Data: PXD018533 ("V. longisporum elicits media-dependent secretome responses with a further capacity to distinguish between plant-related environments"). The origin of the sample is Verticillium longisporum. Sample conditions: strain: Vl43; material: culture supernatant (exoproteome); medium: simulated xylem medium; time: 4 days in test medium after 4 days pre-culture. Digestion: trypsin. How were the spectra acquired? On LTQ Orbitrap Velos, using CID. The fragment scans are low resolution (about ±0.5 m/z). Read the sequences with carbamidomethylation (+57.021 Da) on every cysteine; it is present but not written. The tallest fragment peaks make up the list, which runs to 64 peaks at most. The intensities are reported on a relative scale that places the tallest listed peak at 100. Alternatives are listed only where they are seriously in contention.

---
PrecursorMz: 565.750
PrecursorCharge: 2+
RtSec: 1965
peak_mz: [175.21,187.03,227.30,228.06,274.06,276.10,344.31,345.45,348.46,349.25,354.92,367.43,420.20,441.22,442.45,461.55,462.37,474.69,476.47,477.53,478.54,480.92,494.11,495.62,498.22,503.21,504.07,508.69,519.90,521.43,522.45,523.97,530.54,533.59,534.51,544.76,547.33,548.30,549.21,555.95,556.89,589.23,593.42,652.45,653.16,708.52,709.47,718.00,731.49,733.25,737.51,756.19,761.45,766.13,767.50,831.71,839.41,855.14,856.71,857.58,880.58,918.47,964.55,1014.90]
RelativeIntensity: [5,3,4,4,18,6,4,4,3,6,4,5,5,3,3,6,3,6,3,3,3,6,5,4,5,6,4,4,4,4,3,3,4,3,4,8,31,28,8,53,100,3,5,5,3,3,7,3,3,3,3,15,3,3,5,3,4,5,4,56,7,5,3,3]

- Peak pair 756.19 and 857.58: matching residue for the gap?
  Observed difference: 101.39. Matching residue: threonine (T). Residue mass: 101.05.

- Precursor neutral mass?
  Take the m/z, subtract 1.00728, multiply what remains by 2, and you get 1129.485 Da.

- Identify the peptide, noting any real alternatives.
  SWTYDAMTR
Match probability: 99%

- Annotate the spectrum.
  y1: 175.21
b2: 274.06
y2: 276.10
precursor-18^2: 556.89
b5: 653.16
y6: 756.19
y7-18: 839.41
b7: 855.14
y7: 857.58